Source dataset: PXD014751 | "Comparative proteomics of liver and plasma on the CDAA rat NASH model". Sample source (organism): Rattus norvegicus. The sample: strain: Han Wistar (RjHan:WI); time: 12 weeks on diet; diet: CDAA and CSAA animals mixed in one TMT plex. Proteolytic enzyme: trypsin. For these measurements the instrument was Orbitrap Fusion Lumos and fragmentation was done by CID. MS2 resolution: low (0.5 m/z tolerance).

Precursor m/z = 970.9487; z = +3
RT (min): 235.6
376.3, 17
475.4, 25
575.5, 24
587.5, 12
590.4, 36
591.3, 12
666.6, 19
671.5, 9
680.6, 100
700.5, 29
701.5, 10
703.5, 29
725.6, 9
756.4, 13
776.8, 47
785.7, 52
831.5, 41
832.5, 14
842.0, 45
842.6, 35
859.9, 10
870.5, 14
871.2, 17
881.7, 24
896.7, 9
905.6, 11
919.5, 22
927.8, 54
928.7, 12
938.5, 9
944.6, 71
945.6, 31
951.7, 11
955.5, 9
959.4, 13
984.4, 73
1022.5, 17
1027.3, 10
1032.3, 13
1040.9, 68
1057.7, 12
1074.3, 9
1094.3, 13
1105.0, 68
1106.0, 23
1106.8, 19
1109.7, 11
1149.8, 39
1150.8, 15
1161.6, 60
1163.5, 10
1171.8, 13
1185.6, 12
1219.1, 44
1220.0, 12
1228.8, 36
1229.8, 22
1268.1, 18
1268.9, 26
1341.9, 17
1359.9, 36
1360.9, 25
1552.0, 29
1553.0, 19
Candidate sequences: {"[TMT6plex]-K[TMT6plex]LPPGPTPLPIIGNILQIDVK[TMT6plex]": "confident"}
Mods: a TMT 6/10/11-plex tag on the N-terminus, a TMT 6/10/11-plex tag on K1 and a TMT 6/10/11-plex tag on K21
Calculated monoisotopic mass: 2909.8290 Da
Error: -1.6 ppm
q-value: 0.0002
Observed mass: 2909.824 Da
Residues whose order the peaks leave open: P3-G5, P6-T7, P8-L9, P10-I11
Peak labels:
680.6,b9^2+
984.4,b15^2+
944.6,y6
1105.0,b17^2+
1040.9,b16^2+
1161.6,b18^2+
927.8,b14^2+
785.7,b11^2+
776.8,y12^2+
842.0,b12^2+
1219.1,b19^2+
831.5,y5
1149.8,b7
1359.9,b9
1228.8,y9
590.4,y3
945.6,y6 isotope
703.5,y4
700.5,b2
1552.0,y12
475.4,y2
1360.9,b9 isotope
881.7,y14^2+
575.5,b7^2+
1553.0,y12 isotope
1341.9,y10
376.3,y1
1150.8,b7 isotope
832.5,y5 isotope
870.5,b13^2+
1171.8,y8
587.5,b1
1057.7,y7
591.3,y3 isotope
951.7,b5
701.5,b2 isotope
671.5,y10^2+